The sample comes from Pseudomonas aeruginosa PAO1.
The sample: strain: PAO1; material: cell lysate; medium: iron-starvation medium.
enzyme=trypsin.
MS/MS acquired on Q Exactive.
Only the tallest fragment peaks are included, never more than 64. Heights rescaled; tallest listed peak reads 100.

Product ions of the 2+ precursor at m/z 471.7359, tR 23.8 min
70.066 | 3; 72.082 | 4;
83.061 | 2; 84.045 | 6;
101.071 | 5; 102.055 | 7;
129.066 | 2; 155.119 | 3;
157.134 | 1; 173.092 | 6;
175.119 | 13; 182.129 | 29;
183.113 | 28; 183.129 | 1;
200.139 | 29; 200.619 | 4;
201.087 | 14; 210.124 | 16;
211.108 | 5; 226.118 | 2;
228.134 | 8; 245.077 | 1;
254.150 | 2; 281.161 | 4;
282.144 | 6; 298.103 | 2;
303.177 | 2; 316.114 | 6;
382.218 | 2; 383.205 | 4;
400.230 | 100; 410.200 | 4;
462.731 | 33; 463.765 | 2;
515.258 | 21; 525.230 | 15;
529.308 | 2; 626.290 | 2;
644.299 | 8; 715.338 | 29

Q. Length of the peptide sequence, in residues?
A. Number of residues: 8.

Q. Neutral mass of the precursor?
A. It is 941.457 Da, since (m/z − 1.00728) × 2 gives that value.

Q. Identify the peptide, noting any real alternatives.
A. QVAEDPQR
Match confidence: confident

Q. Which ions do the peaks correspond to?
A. 70.066 imm. P; 72.082 imm. V; 84.045 imm. E-H2O; 101.071 a1; 102.055 imm. E; 173.092 internal AE-CO; 175.119 y1; 200.139 a2; 201.087 internal AE; 210.124 b2-H2O; 211.108 b2-NH3; 226.118 internal PQ; 228.134 b2; 245.077 internal ED; 281.161 b3-H2O; 282.144 b3-NH3; 298.103 internal AED-H2O; 303.177 y2; 316.114 internal AED; 382.218 y3-H2O; 383.205 y3-NH3; 400.230 y3; 410.200 b4-H2O; 462.731 precursor-H2O++; 515.258 y4; 525.230 b5-H2O; 626.290 y5-H2O; 644.299 y5; 715.338 y6